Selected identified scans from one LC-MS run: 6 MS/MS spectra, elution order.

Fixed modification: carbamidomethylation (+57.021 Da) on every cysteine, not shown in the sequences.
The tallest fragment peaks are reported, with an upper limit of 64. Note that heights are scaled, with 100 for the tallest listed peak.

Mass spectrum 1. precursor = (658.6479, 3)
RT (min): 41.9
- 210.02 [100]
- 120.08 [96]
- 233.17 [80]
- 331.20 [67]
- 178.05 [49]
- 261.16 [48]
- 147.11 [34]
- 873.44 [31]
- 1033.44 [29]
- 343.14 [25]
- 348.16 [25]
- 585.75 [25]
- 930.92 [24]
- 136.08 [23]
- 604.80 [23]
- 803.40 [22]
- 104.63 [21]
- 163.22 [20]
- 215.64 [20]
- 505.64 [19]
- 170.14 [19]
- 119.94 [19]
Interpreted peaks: 147.11 y1, 331.20 y3, 873.44 y8, 1033.44 y9, 930.92 y16^2, 261.16 b2, 233.17 a2, 120.08 F immonium
Proposed peptide: IFAEITEHCGELENPSK (fairly high, 90%)
Mods: only the fixed ones

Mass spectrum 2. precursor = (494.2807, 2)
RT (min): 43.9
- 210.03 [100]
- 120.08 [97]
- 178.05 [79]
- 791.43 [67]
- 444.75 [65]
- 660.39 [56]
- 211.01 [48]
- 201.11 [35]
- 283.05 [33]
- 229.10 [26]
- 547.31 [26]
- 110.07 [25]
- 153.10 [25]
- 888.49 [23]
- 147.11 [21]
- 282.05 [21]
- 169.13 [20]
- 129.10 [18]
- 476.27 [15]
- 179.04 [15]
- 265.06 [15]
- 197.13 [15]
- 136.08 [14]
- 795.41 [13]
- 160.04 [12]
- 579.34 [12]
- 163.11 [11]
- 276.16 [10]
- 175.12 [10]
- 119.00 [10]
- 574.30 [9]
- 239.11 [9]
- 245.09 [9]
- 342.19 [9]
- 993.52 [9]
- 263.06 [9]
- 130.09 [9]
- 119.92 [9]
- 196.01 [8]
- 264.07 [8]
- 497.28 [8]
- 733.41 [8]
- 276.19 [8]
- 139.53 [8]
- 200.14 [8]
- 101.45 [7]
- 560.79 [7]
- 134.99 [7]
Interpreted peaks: 147.11 y1, 276.16 y2, 476.27 y4, 547.31 y5, 660.39 y6, 791.43 y7, 888.49 y8, 444.75 y8^2, 197.13 b2, 129.10 y1-H2O, 130.09 y1-NH3, 169.13 a2
Proposed peptide: VPMIASLEK (high, 99%)
Mods: none

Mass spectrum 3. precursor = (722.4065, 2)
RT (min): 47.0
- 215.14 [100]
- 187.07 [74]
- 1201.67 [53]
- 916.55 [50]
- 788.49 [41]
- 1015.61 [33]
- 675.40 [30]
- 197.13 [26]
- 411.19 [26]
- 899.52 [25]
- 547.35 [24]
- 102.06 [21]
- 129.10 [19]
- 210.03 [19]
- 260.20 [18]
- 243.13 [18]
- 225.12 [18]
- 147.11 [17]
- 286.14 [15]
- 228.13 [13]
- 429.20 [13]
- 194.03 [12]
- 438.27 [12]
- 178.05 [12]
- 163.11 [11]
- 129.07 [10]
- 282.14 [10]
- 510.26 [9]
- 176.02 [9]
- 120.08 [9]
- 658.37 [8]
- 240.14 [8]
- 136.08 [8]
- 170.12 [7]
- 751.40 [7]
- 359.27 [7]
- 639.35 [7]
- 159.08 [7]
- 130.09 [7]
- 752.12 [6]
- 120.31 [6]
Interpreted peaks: 147.11 y1, 260.20 y2, 359.27 y3, 547.35 y5, 675.40 y6, 788.49 y7, 916.55 y8, 1015.61 y9, 1201.67 y11, 243.13 b2, 429.20 b4, 129.10 y1-H2O, 130.09 y1-NH3, 658.37 y6-NH3, 899.52 y8-NH3, 225.12 b2-H2O, 282.14 b3-H2O, 411.19 b4-H2O, 751.40 b7-H2O, 102.06 a1, 215.14 a2, 159.08 GE-CO internal, 187.07 GE internal, 228.13 VQ internal, 286.14 GEV internal
Proposed peptide: EIGEVQLQSTVLK (high, 99%)
Mods: none

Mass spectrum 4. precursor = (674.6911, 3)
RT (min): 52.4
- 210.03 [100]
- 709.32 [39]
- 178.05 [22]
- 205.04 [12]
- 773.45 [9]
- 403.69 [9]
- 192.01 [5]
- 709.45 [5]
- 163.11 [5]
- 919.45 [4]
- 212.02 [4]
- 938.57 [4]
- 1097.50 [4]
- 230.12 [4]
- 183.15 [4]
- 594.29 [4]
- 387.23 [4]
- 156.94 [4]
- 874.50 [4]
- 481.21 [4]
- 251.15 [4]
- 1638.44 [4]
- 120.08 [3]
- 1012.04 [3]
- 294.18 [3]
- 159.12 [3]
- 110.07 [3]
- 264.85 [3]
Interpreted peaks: 773.45 y7, 387.23 y7^2, 874.50 y8, 251.15 b2, 481.21 b4, 594.29 b5, 709.32 b6, 403.69 b7^2, 919.45 b8, 938.57 y10-CH4SO, 230.12 TGA internal, 110.07 H immonium
Proposed peptide: HLDDIDPLTGATPLM[Oxidation]VAVK (fairly high, 90%)
Mods: oxidation on M15

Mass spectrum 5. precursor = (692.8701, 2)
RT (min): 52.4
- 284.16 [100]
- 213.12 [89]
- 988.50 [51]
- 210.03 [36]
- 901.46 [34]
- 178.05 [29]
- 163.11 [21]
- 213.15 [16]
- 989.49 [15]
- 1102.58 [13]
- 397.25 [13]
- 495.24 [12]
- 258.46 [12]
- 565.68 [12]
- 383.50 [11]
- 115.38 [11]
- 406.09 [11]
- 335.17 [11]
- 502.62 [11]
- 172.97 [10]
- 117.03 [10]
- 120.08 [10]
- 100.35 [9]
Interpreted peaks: 901.46 y8, 988.50 y9, 213.12 b2, 284.16 b3, 397.25 b4
Proposed peptide: [Acetyl]-AVALSPDQELATK (fairly high, 90%)
Mods: acetylation on the N-terminus

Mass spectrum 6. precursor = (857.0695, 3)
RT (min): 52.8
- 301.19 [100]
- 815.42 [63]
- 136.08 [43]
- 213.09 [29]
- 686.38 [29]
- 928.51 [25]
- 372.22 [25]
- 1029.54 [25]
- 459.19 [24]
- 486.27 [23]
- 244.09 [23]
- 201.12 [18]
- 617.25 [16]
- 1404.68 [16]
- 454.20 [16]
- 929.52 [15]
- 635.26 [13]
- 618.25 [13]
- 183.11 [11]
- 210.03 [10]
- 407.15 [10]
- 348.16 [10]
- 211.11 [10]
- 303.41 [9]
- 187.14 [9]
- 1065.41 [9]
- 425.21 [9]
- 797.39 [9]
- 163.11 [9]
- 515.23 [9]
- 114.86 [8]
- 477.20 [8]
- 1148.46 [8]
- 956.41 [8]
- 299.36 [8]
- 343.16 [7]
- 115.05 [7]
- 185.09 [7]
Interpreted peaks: 301.19 y3, 372.22 y4, 486.27 y5, 686.38 y7, 815.42 y8, 928.51 y9, 1029.54 y10, 1404.68 y13, 635.26 b5, 211.11 b2-H2O, 454.20 b4-H2O, 617.25 b5-H2O, 618.25 b5-NH3, 1148.46 b10-NH3, 201.12 a2, 185.09 PD-CO internal, 213.09 PD internal, 244.09 DQ internal, 343.16 VDQ internal, 136.08 Y immonium
Proposed peptide: EVDQYLNSDTPDYTIESLNAPGK (fairly high, 90%)
Mods: none

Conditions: Enzyme: trypsin. Measured on Q Exactive (HCD).